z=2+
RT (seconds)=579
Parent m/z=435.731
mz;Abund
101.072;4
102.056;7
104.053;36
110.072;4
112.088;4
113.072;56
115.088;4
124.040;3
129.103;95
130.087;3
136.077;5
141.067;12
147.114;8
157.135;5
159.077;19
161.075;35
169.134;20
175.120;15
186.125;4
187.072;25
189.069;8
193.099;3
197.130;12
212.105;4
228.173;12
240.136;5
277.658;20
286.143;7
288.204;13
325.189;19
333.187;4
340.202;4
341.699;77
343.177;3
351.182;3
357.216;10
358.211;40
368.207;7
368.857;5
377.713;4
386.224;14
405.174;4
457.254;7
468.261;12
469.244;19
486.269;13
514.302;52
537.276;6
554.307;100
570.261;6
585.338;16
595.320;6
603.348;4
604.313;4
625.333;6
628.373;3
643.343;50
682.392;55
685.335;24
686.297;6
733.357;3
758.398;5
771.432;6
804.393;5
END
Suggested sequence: GMPVQPNK - firm
Calculated mass: 869.4429 Da | Share of listed intensity explained: 43% | Protein match: 2-isopropylmalate synthase (leuA, A0A1M6E579) | Protein positions: 278-285 | Measured neutral mass: 869.447 Da | Order not fixed by the main ion series: G1-M2, P6-N7
Peak identities: 147.114 = y1, 358.211 = y3, 486.269 = y4, 585.338 = y5, 682.392 = y6, 341.699 = y6++, 189.069 = b2, 129.103 = y1-H2O, 130.087 = y1-NH3, 340.202 = y3-H2O, 468.261 = y4-H2O, 469.244 = y4-NH3, 333.187 = y6-NH3++, 161.075 = a2, 325.189 = int. PVQ, 101.072 = imm. Q, 104.053 = imm. M

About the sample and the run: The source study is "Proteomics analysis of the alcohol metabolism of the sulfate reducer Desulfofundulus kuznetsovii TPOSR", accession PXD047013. The sample comes from Desulfofundulus sp. TPOSR. Sample details: strain: TPOSR (DSM 110707); genome: GCF_011393055.1; material: cells; treatment: methanol (20 mM) as electron donor; time: mid-exponential phase. Proteolysis: trypsin. Instrument = Orbitrap Exploris 480; fragmentation = HCD.